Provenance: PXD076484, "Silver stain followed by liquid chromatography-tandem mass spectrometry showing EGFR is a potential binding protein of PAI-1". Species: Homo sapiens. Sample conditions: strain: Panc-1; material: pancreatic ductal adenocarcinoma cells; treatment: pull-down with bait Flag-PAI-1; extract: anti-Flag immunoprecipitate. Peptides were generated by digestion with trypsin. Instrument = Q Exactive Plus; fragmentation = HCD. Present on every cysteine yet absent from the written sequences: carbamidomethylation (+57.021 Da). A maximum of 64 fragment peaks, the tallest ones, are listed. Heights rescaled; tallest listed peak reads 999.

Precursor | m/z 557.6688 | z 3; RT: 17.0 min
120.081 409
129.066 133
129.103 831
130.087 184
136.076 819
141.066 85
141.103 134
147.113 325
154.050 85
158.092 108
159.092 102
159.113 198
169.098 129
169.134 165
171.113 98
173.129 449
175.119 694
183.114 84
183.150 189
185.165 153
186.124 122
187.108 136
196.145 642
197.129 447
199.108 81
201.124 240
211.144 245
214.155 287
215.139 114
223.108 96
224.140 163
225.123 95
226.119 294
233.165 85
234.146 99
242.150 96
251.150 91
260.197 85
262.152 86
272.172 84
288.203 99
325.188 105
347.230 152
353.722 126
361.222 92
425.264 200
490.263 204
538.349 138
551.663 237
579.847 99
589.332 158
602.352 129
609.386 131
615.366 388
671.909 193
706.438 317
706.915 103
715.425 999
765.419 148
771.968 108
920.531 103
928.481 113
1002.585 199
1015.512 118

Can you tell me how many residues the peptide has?
15 amino acid residues.

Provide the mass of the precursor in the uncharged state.
Take the m/z, subtract 1.00728, multiply what remains by 3, and you get 1669.985 Da.

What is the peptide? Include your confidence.
#1 QLSLARPQAPALHLR - 99%

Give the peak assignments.
- 158.092: y1-NH3+
- 175.119: y1+
- 214.155: a2+
- 224.140: b2-H2O+
- 225.123: b2-NH3+
- 242.150: b2+
- 288.203: y2+
- 353.722: y6++
- 425.264: y3+
- 538.349: y4+
- 551.663: parent-H2O+++
- 579.847: y10++
- 609.386: y5+
- 615.366: y11++
- 671.909: y12++
- 706.438: y6+
- 706.915: y13-NH3++
- 715.425: y13++
- 771.968: y14++
- 1002.585: y9+